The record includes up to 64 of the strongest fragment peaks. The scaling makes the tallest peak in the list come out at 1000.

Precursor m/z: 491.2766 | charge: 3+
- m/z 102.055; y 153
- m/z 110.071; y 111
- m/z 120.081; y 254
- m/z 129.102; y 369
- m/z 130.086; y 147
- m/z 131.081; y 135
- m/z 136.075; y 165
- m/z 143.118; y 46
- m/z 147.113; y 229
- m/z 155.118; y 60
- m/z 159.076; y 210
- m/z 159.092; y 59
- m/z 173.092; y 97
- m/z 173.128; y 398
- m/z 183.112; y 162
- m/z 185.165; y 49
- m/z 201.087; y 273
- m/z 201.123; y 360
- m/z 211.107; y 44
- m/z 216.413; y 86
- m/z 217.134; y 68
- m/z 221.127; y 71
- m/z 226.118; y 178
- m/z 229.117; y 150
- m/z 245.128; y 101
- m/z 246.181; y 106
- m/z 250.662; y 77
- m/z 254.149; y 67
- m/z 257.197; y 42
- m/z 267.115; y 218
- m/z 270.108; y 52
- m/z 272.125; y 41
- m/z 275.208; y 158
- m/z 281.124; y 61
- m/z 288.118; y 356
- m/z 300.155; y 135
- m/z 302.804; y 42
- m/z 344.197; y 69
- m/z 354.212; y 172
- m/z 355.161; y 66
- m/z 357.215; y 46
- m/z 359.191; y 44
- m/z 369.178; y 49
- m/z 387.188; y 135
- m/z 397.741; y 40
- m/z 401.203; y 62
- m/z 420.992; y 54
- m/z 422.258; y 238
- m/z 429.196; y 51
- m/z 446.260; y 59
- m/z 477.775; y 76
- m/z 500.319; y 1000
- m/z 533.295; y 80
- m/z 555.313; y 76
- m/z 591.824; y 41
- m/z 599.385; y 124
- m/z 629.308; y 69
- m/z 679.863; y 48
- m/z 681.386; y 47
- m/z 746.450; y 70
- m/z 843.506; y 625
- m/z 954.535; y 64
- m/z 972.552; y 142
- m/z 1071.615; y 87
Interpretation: LSAEVEPFVPQKK (almost certain)
Molecular formula: C68H110N16O20
Precursor error: -0.2 ppm
Intensity explained: 81%
From protein: Selenocysteine insertion sequence-binding protein 2-like (Secisbp2l, Q6A098)
Precursor neutral mass: 1470.808 Da
Assignments: imm E = 102.055, imm F = 120.081, y1-H2O = 129.102, y1-NH3 = 130.086, SA-CO internal = 131.081, y1 = 147.113, SA internal = 159.076, AE-CO internal = 173.092, a2 = 173.128, b2-H2O = 183.112, AE internal = 201.087, b2 = 201.123, EV-H2O internal = 211.107, PF-CO internal = 217.134, PQ internal = 226.118, EV internal = 229.117, PF internal = 245.128, y4++ = 250.662, b3-H2O = 254.149, y2-H2O = 257.197, SAE-H2O internal = 270.108, y2 = 275.208, SAE internal = 288.118, AEV internal = 300.155, PFV internal = 344.197, PQK internal = 354.212, SAEV internal = 387.188, b4 = 401.203, y7++ = 422.258, AEVE internal = 429.196, y8-H2O++ = 477.775, y4 = 500.319, y10-H2O++ = 591.824, y5 = 599.385, b6 = 629.308, y12++ = 679.863, y6 = 746.450, y7 = 843.506, y8-H2O = 954.535, y8 = 972.552, y9 = 1071.615

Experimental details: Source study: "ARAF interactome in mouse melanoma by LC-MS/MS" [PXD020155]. The sample was taken from Mus musculus. Experimental condition: strain: NRAS-mutated mouse melanoma cells; material: cultured melanoma cells; medium: HAM F-12 with 10% fetal bovine serum; extract: anti-ARAF immunoprecipitation, on-bead tryptic digest. The peptides result from digestion with trypsin. Setup: Q Exactive HF-X, HCD.